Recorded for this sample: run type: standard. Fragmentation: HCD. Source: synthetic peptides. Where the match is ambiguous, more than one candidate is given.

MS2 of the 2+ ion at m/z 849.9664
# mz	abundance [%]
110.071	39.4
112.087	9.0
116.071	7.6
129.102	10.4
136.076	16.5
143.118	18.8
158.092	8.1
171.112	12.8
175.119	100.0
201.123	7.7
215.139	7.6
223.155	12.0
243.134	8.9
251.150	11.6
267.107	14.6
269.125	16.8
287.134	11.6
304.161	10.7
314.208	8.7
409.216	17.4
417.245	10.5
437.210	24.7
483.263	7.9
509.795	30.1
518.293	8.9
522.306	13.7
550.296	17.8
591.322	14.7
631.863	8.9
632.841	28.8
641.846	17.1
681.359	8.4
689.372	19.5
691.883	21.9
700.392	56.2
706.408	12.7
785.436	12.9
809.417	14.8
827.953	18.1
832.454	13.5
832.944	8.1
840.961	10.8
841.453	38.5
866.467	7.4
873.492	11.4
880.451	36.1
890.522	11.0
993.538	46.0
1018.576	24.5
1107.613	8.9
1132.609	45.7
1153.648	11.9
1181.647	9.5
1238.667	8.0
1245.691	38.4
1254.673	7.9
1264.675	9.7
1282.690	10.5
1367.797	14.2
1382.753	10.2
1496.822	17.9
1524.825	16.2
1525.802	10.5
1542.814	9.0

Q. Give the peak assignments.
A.
ion	m/z
imm(H)	110.071
imm(R-NH3)	112.087
imm(Y)	136.076
a2	143.118
y1-NH3	158.092
b2	171.112
y1	175.119
internal TI	215.139
internal HL-CO	223.155
internal LE	243.134
internal HL	251.150
internal EH	267.107
y2-NH3	287.134
y2	304.161
a4	409.216
y3	417.245
b4	437.210
b9++	509.795
y4	518.293
a5	522.306
b5	550.296
b10++	591.322
y10++	631.863
b11-H2O++	632.841
b11++	641.846
y5	681.359
b6-NH3	689.372
y11-NH3++	691.883
y11++	700.392
b6	706.408
y6	809.417
prec-H2O++	840.961
prec-NH3++	841.453
b8-NH3	873.492
y7	880.451
b8	890.522
y8	993.538
b9	1018.576
y9-NH3	1132.609
a10	1153.648
b10	1181.647
y10-NH3	1245.691
b11-H2O	1264.675
b11	1282.690
y11-NH3	1382.753
a13	1496.822
b13	1524.825

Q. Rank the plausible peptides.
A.
#1 GLEHLRLAQYTIER (very strong, 99%)

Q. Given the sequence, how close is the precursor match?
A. -1.8 ppm, based on a calculated m/z of 849.9679.

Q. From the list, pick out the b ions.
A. b2, b4, b5, b6, b8, b9, b10, b11 and b13.

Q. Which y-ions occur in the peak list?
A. y1, y2, y3, y4, y5, y6, y7, y8, y10 and y11.